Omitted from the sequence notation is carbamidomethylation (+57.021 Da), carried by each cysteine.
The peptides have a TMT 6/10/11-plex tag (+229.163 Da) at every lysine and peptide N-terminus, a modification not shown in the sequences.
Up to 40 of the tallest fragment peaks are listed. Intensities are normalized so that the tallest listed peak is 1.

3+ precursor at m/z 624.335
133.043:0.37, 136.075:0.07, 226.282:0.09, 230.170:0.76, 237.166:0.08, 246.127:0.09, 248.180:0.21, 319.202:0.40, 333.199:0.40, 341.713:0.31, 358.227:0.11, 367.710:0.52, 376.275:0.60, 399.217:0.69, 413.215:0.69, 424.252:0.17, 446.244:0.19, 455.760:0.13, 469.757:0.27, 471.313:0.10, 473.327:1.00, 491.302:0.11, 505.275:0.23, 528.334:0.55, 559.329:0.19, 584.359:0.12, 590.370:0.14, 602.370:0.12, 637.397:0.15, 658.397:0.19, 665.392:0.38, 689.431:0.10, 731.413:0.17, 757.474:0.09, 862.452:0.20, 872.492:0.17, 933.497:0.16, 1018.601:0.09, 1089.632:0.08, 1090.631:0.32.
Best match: QLGHCLAMEEPK
Certainty: almost certain, 99%
Elemental formula: C75[13C]8H137N19[15N]2O23S2
Monoisotopic mass: 1869.9847 Da
Intensity explained: 60%
Backbone bonds with an ion: 11 of 11
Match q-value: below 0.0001
Organism: Homo sapiens
Measured neutral mass: 1869.983 Da
Order taken from the database: none
Interpreted peaks:
mz,ion
376.275,y1
473.327,y2
237.166,y2^2
602.370,y3
731.413,y4
862.452,y5
933.497,y6
358.227,b1
471.313,b2
528.334,b3
665.392,b4
333.199,b4^2
413.215,b5^2
469.757,b6^2
505.275,b7^2
584.359,y3-H2O
637.397,a4
133.043,imm(C(cam))
230.170,tag ion

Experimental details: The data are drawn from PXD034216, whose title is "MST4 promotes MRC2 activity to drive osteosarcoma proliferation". Sample organism: Homo sapiens. Sample conditions: strain: SaOS-2; material: osteosarcoma cells; tmt mix: MST4 overexpression and empty vector control, three replicates each. Digestion protease: trypsin. Measured on Orbitrap Fusion (HCD).